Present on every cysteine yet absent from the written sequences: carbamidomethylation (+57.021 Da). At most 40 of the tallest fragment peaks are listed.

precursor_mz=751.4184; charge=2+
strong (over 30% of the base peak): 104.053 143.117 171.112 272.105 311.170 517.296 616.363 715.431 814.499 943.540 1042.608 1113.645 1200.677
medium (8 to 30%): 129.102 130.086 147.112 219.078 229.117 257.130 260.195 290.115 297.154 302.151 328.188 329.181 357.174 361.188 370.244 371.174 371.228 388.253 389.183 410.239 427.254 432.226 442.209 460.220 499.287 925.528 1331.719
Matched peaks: 147.112 = y1, 260.195 = y2, 388.253 = y3, 517.296 = y4, 616.363 = y5, 715.431 = y6, 814.499 = y7, 943.540 = y8, 1042.608 = y9, 1113.645 = y10, 1200.677 = y11, 1331.719 = y12, 171.112 = b2, 302.151 = b3, 389.183 = b4, 460.220 = b5, 129.102 = y1-H2O, 130.086 = y1-NH3, 370.244 = y3-H2O, 371.228 = y3-NH3, 499.287 = y4-H2O, 925.528 = y8-H2O, 371.174 = b4-H2O, 442.209 = b5-H2O, 143.117 = a2, 361.188 = a4, 432.226 = a5, 219.078 = MS internal, 229.117 = VE internal, 272.105 = MSA-H2O internal, 290.115 = MSA internal, 357.174 = VEQ internal, 427.254 = VEVV internal, 104.053 = immonium M
Suggested sequence: GIMSAVEVVVEQLK
Posterior probability: 0.99
Modifications: none
Molecular formula: C66H116N16O21S
Calculated monoisotopic mass: 1500.8222 Da
Precursor error: +0.1 ppm
Share of listed intensity explained: 90%
Backbone bonds with an ion: 12 of 13
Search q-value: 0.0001
Observed mass: 1500.822 Da
Order not shown by the fragments: G1-I2

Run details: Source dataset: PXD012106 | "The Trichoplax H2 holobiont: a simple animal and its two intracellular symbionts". The material is from Trichoplax sp. H2. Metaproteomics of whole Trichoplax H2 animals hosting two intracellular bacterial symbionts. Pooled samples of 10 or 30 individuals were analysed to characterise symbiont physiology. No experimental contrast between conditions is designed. Sample details: material: whole animals. Proteolysis: trypsin. Which instrument and fragmentation? Q Exactive and HCD.